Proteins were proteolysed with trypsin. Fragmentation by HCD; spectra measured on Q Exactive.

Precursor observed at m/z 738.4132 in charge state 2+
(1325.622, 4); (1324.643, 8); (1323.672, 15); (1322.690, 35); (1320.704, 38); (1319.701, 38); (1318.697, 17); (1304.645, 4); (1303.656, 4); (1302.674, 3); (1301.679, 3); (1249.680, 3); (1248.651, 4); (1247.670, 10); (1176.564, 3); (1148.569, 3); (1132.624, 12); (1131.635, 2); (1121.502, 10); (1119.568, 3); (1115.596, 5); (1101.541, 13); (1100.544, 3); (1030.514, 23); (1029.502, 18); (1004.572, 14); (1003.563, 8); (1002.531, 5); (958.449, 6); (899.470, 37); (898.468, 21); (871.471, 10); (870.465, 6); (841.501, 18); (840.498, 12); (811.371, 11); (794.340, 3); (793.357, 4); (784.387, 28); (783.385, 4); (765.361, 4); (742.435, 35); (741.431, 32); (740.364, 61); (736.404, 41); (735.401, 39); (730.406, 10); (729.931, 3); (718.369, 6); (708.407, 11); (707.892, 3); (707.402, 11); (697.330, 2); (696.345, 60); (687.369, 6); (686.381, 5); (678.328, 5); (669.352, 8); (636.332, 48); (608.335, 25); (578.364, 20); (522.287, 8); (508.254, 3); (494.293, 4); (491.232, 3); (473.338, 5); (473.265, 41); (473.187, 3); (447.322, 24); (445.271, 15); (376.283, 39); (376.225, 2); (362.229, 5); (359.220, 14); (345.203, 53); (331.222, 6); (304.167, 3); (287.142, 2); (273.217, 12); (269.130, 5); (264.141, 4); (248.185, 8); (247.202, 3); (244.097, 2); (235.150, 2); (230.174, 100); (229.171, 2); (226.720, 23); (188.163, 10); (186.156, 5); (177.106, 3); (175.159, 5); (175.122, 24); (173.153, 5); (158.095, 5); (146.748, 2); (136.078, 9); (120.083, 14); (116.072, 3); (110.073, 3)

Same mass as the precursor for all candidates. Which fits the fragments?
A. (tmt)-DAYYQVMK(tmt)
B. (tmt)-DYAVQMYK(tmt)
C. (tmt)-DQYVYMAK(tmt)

(tmt)-DQYVYMAK(tmt), labeled C. The b and y ions that match come to 4 for A, 5 for B and 14 for C.

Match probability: 0.99
Assigned peaks:
136.078	Imm-Y
230.174	intact tag
345.203	b1
376.283	y1
445.271	a2
447.322	y2
473.265	b2
578.364	y3
608.335	a3
636.332	b3
707.402	a4
718.369	b4-NH3
735.401	b4
741.431	y4
840.498	y5
870.465	a5
898.468	b5
1003.563	y6
1029.502	b6
1030.514	b6 M+1
1100.544	b7
1131.635	y7